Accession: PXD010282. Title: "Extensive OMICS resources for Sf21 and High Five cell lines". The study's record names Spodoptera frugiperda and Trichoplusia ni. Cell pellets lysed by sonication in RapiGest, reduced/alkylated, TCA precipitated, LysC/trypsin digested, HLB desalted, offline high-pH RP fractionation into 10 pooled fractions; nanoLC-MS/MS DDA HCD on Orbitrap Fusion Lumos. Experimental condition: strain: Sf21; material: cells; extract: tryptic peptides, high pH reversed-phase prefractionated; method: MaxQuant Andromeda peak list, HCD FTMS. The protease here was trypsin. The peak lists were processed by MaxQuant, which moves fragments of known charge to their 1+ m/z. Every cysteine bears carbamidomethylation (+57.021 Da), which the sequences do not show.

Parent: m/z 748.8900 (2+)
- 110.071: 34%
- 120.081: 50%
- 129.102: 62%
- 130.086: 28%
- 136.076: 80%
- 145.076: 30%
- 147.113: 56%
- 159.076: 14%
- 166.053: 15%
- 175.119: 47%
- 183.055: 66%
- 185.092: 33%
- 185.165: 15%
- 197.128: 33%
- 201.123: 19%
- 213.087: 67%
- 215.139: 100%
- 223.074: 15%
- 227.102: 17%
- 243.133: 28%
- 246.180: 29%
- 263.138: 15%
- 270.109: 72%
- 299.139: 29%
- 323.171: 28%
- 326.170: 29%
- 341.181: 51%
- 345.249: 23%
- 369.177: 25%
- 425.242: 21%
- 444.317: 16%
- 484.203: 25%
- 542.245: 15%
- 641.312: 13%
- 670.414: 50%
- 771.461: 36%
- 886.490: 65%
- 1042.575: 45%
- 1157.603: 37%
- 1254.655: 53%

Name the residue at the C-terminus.
Lysine (K)

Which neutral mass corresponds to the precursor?
1495.765 Da, from (m/z − 1.00728) × 2.

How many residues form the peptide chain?
14 residues in total.

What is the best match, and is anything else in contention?
ELPDGVDTPEVVVK (probable)

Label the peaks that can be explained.
147.113 is y1, 246.180 is y2, 345.249 is y3, 444.317 is y4, 670.414 is y6, 771.461 is y7, 886.490 is y8, 1042.575 is y10, 1157.603 is y11, 1254.655 is y12, 243.133 is b2, 129.102 is y1-H2O, 130.086 is y1-NH3, 215.139 is a2, 270.109 is internal-PDG, 326.170 is internal-LPD, 369.177 is internal-PDGV, 425.242 is internal-PEVV, 484.203 is internal-PDGVD

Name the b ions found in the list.
b2.

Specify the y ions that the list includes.
y1, y2, y3, y4, y6, y7, y8, y10, y11 and y12.

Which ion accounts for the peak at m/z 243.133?
Peak at m/z 243.133, assigned b2: the first 2 residues (EL), charge 1+.

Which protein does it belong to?
SFRICE_024302 (SFRICE_024302, A0A2H1WP45, Spodoptera frugiperda), residues 1269 to 1282; it is shared, with other genes numbering 1.